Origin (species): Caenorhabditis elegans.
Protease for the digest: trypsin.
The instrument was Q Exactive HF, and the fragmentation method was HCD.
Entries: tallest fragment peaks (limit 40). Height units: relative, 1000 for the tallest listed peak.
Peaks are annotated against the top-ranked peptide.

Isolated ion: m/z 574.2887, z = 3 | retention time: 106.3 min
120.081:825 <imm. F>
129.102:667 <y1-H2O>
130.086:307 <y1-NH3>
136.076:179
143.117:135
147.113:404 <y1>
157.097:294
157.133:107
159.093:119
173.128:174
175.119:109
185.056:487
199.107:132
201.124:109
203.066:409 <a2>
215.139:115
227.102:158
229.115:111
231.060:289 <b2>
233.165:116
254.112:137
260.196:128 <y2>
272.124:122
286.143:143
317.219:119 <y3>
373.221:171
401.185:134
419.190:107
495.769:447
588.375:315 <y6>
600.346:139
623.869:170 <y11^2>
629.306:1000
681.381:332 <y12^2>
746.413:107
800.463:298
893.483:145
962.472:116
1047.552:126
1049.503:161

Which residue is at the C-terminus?
Lysine (K).

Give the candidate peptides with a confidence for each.
DDEDFRNQLSLAGLK
Confidence: almost certain, 99%
Lower-ranked matches: none in contention

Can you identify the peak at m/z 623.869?
That peak, m/z 623.869, is y11^2: the last 11 residues (FRNQLSLAGLK), charge 2+.

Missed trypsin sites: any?
1 (after R6).

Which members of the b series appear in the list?
b2.

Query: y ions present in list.
y1, y2, y3, y6, y11 and y12.